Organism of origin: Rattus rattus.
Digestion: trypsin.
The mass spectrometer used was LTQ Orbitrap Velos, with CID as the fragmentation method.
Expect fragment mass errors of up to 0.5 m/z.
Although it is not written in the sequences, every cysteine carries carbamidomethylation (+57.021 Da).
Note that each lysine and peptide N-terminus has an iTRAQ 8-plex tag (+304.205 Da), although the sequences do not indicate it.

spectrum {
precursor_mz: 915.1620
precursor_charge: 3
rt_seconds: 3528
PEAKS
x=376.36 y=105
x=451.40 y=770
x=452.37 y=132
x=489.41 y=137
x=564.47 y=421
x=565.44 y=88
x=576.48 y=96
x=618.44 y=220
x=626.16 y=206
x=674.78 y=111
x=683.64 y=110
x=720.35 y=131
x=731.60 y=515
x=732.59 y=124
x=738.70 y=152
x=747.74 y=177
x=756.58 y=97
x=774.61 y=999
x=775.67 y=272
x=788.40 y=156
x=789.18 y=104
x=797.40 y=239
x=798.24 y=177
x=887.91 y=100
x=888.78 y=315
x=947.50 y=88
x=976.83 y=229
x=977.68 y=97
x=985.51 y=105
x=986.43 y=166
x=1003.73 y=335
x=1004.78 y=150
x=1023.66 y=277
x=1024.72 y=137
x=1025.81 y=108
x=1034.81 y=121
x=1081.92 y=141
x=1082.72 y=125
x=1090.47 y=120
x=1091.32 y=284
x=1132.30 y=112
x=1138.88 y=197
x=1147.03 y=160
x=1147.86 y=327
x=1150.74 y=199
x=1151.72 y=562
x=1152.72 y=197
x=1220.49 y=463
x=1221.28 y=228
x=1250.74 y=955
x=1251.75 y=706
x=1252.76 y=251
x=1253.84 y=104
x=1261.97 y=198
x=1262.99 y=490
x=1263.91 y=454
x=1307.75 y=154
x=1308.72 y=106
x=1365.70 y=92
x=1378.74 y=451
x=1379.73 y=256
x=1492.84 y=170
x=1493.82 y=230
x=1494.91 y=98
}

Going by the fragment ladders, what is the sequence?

In neutral form, the 3+ precursor at m/z 915.1620 has a mass of 2742.464 Da.

From the C-terminus, the y series, with water plus one proton (19.018) as its origin:
y1 451.40: +432.38 = K(+304.21)
y2 564.47: +113.07 = L/I
y4 774.61: +210.14 = a gap (could be L/I + P, in either order)
y5 888.78: +114.17 = N
y6 1003.73: +114.95 = D
y7 1150.74: +147.01 = tentatively F, or M(+15.99)
y8 1251.75: +101.01 = T
y9 1365.70: +113.95 = N
y(n) 1493.82: +128.12 = a gap (could be Q, or A + G, in either order)
From the final y ion to the whole peptide (MH+): 1249.65 = a stretch that the mass alone does not identify

b ladder (N-terminus first), start = proton (1.007):
b1 376.36: +375.35 = A with the terminal +304.21
b2 489.41: +113.05 = L/I
b3 618.44: +129.03 = E
b4 731.60: +113.16 = L/I
b6 1023.66: +292.06 = a gap (could be E + Y, in either order)
b7 1151.72: +128.06 = Q
b8 1250.74: +99.02 = V
b9 1307.75: +57.01 = G
b10 1378.74: +70.99 = A
b11 1492.84: +114.10 = N

So far the sequence reads ALEL(292.06 Da)QVGANT(147.01 Da)DN(210.14 Da)LK, with masses in place of the unread parts. L stands for leucine or isoleucine, which have the same mass.

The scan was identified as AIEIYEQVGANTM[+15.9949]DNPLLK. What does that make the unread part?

YE accounts for the 292.06 gap (calc. 292.106).
M[+15.9949] accounts for the 147.01 gap (calc. 147.035).
PL accounts for the 210.14 gap (calc. 210.137).
Its calculated mass is 2742.472 Da, and the precursor gives 2742.464.

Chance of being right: 99%
Assignments: 774.61 y4; 1250.74 b8; 451.40 y1; 1251.75 y8; 1151.72 b7; 731.60 b4; 1378.74 b10; 564.47 y2; 1003.73 y6; 888.78 y5; 1023.66 b6; 775.67 y4 M+1; 1379.73 b10 M+1; 1252.76 y8 M+1; 797.40 b12++ or y12++; 1493.82 y11; 618.44 b3; 1150.74 y7; 1152.72 b7 M+1; 747.74 y11++; 1492.84 b11; 1147.03 b18++; 1307.75 b9; 1004.78 y6 M+1; 489.41 b2; 1024.72 b6 M+1; 452.37 y1 M+1; 732.59 b4 M+1; 1090.47 b17++; 683.64 y9++; 1308.72 b9 M+1; 985.51 b15++; 376.36 b1; 1494.91 y11 M+1; 756.58 y4-H2O; 1365.70 y9; 565.44 y2 M+1